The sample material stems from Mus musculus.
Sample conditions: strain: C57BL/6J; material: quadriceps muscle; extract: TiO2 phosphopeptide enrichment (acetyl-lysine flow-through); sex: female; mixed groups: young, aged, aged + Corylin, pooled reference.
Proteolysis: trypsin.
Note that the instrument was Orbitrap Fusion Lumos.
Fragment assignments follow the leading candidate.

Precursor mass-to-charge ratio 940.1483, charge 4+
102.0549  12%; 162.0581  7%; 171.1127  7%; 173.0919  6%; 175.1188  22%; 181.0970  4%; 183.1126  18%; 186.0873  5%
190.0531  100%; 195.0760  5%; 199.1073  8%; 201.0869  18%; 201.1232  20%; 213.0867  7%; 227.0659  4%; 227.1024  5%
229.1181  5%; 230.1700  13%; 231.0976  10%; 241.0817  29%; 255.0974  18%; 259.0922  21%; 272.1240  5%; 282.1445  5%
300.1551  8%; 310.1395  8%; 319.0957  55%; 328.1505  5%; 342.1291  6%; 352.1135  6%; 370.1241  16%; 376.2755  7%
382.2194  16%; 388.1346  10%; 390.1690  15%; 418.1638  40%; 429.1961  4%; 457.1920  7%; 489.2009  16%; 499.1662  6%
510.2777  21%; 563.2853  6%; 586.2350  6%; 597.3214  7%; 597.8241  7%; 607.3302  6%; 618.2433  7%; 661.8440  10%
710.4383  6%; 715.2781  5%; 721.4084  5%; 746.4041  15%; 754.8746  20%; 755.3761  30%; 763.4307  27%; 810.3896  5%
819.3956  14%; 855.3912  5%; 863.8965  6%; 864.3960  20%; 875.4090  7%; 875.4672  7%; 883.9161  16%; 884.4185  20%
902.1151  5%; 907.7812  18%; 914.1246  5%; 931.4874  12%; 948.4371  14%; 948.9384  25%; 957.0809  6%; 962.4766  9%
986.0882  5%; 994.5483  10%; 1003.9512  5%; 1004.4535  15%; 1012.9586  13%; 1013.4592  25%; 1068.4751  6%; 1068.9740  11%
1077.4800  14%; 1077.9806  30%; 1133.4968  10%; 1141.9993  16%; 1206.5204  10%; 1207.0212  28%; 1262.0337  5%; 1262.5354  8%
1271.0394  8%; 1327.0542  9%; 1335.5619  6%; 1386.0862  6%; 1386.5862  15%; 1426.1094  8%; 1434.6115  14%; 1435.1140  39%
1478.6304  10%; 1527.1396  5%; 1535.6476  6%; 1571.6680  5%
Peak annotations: 175.1188 [y1 +R], 510.2777 [y4 +PHT], 763.4307 [y6 +PR], 382.2194 [y6++], 597.3214 [y10++], 661.8440 [y11++ +E], 754.8746 [y13++ +GE], 819.3956 [y14++ +E], 883.9161 [y15++ +E], 948.4371 [y16++ +E], 1012.9586 [y17++ +E], 1077.4800 [y18++ +E], 1141.9993 [y19++ +E], 1206.5204 [y20++ +E], 1271.0394 [y21++ +E], 1335.5619 [y22++ +E], 1386.0862 [y23++ +T], 1434.6115 [y24++ +P], 190.0531 [b1 +[Acetyl]-M[Oxidation]], 319.0957 [b2 +E], 418.1638 [b3 +V], 489.2009 [b4 +A], 618.2433 [b5 +E], 746.4041 [y6-NH3], 962.4766 [y8-NH3], 810.3896 [y14-H2O++], 875.4090 [y15-NH3++], 1003.9512 [y17-H2O++], 1004.4535 [y17-NH3++], 1068.4751 [y18-H2O++], 1068.9740 [y18-NH3++], 1133.4968 [y19-NH3++], 1262.0337 [y21-H2O++], 1262.5354 [y21-NH3++], 1327.0542 [y22-NH3++], 1426.1094 [y24-NH3++], 255.0974 [b2-CH4SO], 162.0581 [a1], 390.1690 [a3], 171.1127 [internal VA], 173.0919 [internal AE-CO], 181.0970 [internal PT-H2O], 183.1126 [internal IS-H2O], 186.0873 [internal AN], 199.1073 [internal PT], 201.0869 [internal AE], 201.1232 [internal IS], 213.0867 [internal TE-H2O], 227.1024 [internal EP], 229.1181 [internal EV], 231.0976 [internal TE], 241.0817 [internal EE-H2O], 259.0922 [internal EE], 272.1240 [internal AEA], 282.1445 [internal EVA-H2O], 300.1551 [internal EVA], 310.1395 [internal PTE-H2O], 328.1505 [internal PTE], 370.1241 [internal EEE-H2O], 388.1346 [internal EEE], 429.1961 [internal EVAE], 457.1920 [internal PTEE], 586.2350 [internal PTEEE], 715.2781 [internal PTEEEE], 102.0549 [imm(E)], 597.8241 [y10++ M+1], 755.3761 [y13++ M+1], 884.4185 [y15++ M+1], 948.9384 [y16++ M+1], 1013.4592 [y17++ M+1], 1077.9806 [y18++ M+1], 1207.0212 [y20++ M+1], 1386.5862 [y23++ M+1], 1435.1140 [y24++ M+1]
Leading candidate: [Acetyl]-M[Oxidation]EVAEANSPTEEEEEEEEEGEETISEPRPHTR
Estimated confidence: 0.99
Modifications: acetylation on the N-terminus and oxidation on M1 | Chemical formula: C151H233N41O69S | Mass error: -1.7 ppm | Share of listed intensity explained: 85% | Bond coverage: 22 of 31 | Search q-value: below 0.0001 | Protein: BRISC and BRCA1-A complex member 1 (Babam1, Q3UI43) | Organism: Mus musculus | Measured neutral mass: 3756.564 Da | Residues the ladder does not order: A6-S8, G20-E21, T23-E26, P27-R28, P29-T31